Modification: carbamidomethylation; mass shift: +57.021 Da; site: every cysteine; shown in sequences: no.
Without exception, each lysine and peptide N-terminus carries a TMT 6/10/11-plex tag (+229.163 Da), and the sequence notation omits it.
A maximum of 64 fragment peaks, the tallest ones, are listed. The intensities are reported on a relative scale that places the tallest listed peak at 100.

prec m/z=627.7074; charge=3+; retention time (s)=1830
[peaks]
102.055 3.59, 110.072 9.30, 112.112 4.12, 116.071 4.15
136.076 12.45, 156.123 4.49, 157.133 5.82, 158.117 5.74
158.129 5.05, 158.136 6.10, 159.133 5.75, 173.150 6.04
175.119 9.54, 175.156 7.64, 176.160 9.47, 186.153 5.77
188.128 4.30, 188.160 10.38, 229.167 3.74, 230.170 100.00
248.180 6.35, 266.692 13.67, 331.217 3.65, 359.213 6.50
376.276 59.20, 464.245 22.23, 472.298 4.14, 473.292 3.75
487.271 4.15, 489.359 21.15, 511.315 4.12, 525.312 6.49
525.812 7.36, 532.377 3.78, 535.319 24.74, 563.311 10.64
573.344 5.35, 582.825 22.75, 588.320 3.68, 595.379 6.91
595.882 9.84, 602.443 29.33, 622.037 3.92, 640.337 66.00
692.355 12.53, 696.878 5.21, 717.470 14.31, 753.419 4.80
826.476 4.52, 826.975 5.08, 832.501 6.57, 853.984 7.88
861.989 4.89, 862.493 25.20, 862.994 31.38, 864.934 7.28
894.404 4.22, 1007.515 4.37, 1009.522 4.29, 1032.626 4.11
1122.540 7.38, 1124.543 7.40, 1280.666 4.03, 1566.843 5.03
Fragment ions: 230.170 (intact tag) | 640.337 (b7^2) | 376.276 (y1) | 602.443 (y3) | 535.319 (a3) | 582.825 (b6^2) | 464.245 (b2) | 489.359 (y2) | 717.470 (y4) | 692.355 (b4) | 563.311 (b3) | 595.882 (y6^2+i) | 110.072 (imm. H) | 525.812 (b5^2+i) | 595.379 (y6^2) | 832.501 (y5) | 525.312 (b5^2) | 696.878 (b8^2) | 753.419 (b9^2) | 473.292 (y8^3) | 588.320 (internal-KDD) | 102.055 (imm. E)
Suggested sequence: D(-18.01)HVEKDDIIK
Assignment confidence: 90%
Competing matches: none
Chemical formula: C76[13C]12H144N17[15N]3O24; Explained intensity: 61%; Bonds covered: 8 of 9; Protein: Kelch-like protein 41 (Klhl41, A2AUC9); Residues: 234-243; Protein's organism: Mus musculus; Neutral mass: 1880.100 Da; Residues the ladder does not order: D1-H2

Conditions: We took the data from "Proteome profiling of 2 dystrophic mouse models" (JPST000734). Sampled organism(s): Mus musculus. The sample: strain: C57BL/6 background; material: tibialis anterior muscle; health: mixed: healthy and Duchenne muscular dystrophy models; multiplexed genotypes: wild type, mdx, mdx52 (3 mice each); fraction: IEF fraction 59. Proteins were subjected to digestion with trypsin. MS2 spectra: HCD, acquired on Q Exactive.